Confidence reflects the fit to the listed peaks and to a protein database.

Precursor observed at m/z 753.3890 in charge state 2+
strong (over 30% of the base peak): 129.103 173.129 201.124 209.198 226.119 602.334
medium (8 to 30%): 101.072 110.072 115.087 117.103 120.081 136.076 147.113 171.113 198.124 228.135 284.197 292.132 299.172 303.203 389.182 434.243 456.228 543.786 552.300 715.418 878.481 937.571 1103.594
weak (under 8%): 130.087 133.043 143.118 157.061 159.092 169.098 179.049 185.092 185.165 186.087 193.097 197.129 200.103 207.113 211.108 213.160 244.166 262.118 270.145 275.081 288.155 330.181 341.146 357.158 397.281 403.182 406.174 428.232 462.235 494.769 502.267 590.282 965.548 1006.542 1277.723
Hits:
- SLSDPQYLPAMGVK (99%)
PTMs: none
Molecular formula: C67H108N16O21S
Error: +2.6 ppm
Explained intensity: 66%
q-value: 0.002
Specificity: one end was not made by the enzyme
Order not shown by the fragments: S1-L2, P9-A10, G12-V13
Interpreted peaks: 173.13 = a2, 602.33 = y6, 201.12 = b2, 226.12 = internal PQ, 129.10 = y1-H2O, 136.08 = Y immonium, 878.48 = y8, 552.30 = y10 2+, 1103.59 = y10, 389.18 = internal PQY, 715.42 = y7, 147.11 = y1, 101.07 = Q immonium, 292.13 = internal QY, 434.24 = y4, 303.20 = y3, 198.12 = internal PQ-CO, 543.79 = y10-NH3 2+, 456.23 = internal PAMGV, 130.09 = y1-NH3, 502.27 = internal PQYL, 357.16 = internal PAMG, 1006.54 = y9, 169.10 = internal PA, 341.15 = internal DPQ, 288.16 = b3, 403.18 = b4, 270.15 = b3-H2O

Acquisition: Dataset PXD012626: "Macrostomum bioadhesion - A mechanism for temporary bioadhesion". The origin of the sample is Macrostomum lignano. Sample details: strain: DV1. Enzyme used for proteolysis: trypsin. Fragmentation was carried out by HCD, with Q Exactive as the instrument.